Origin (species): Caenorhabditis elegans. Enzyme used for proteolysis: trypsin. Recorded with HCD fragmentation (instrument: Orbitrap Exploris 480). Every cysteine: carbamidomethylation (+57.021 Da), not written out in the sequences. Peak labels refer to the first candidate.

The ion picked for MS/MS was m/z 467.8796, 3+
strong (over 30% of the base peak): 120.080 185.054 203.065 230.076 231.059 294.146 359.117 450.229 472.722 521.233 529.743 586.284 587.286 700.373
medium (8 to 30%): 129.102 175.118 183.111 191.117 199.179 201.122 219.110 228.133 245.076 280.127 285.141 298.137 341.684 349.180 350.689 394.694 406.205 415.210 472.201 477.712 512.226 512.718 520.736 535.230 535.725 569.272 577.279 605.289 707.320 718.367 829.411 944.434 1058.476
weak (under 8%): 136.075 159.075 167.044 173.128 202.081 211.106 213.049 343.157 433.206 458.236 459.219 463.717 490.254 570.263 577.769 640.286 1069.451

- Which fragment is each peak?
    175.12 y1 +R
  349.18 y3 +SS
  450.23 y4 +T
  587.29 y5 +H
  294.15 y5^2
  700.37 y6 +I
  350.69 y6^2
  829.41 y7 +E
  415.21 y7^2
  944.43 y8 +D
  472.72 y8^2
  1058.48 y9 +N
  529.74 y9^2
  586.28 y10^2 +I
  231.06 b2 +DD
  433.21 y4-NH3
  569.27 y5-H2O
  570.26 y5-NH3
  285.14 y5-H2O^2
  341.68 y6-H2O^2
  406.21 y7-H2O^2
  463.72 y8-H2O^2
  520.74 y9-H2O^2
  521.23 y9-NH3^2
  577.28 y10-H2O^2
  577.77 y10-NH3^2
  213.05 b2-H2O
  203.07 a2
  202.08 int ND-CO
  228.13 int IN
  230.08 int ND
  245.08 int DE
  343.16 int DIN
  359.12 int NDE
  472.20 int INDE

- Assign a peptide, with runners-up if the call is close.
  DDINDEIHTSSR
Conf.: 0.99

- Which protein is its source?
  Condensin complex subunit capg-1 (capg-1, G5EFJ4), residues 98 to 109.